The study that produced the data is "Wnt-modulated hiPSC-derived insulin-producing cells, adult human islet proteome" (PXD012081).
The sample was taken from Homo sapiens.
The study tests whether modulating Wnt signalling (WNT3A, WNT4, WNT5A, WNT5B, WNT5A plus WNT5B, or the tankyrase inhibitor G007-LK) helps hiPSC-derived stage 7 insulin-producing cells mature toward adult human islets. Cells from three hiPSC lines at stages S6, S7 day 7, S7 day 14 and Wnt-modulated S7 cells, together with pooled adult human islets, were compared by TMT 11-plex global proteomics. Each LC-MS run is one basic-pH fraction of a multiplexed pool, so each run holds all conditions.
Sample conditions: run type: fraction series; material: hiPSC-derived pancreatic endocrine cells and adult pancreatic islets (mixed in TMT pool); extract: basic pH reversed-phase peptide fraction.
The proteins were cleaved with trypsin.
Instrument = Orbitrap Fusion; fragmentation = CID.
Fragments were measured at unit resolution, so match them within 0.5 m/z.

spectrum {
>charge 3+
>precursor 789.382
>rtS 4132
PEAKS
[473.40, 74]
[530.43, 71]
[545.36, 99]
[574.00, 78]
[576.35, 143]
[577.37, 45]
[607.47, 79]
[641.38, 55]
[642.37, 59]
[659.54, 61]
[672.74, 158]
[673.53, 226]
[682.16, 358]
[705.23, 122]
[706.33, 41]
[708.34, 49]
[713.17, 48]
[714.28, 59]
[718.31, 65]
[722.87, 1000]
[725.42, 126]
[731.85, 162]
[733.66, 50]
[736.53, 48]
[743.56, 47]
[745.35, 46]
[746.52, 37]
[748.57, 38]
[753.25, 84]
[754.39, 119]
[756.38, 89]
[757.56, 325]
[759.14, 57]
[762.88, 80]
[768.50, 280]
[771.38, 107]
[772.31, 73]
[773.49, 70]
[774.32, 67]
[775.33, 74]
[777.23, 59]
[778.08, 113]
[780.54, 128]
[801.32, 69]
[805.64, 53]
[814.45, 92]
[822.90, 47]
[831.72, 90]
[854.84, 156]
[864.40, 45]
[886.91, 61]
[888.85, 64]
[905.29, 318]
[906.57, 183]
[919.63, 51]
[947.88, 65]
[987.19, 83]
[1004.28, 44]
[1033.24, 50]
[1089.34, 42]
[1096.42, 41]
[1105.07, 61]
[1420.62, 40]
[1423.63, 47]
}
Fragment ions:
y4	576.35
y5 +E	705.23
y7 +IS	905.29
b3 +(+229.16)-DLS	545.36
b4 +Q	673.53
b10++	682.16
b13++ +VIS	831.72
b10-H2O++	672.74
y4 M+1	577.37
y5 M+1	706.33
Putative peptide: (+229.16)-DLSQQC(+57.02)QGDTVISEC(+57.02)LQR (confidence 99%)
Modified residues: a TMT 6/10/11-plex tag on the N-terminus, carbamidomethylation on C6 and carbamidomethylation on C15 | Formula: C92[13C]4H161N28[15N]O36S2 | Calculated monoisotopic mass: 2365.1205 Da | Share of listed intensity explained: 23% | Bonds covered: 6 of 17 | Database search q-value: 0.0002 | Protein: Arf-GAP with coiled-coil, ANK repeat and PH domain-containing protein 3 (ACAP3, Q96P50) | Protein positions: 63-80 | Protein's organism: Homo sapiens | Observed mass: 2365.124 Da | Residues the ladder does not order: D1-S3, Q5-T10, I12-S13, C15-R18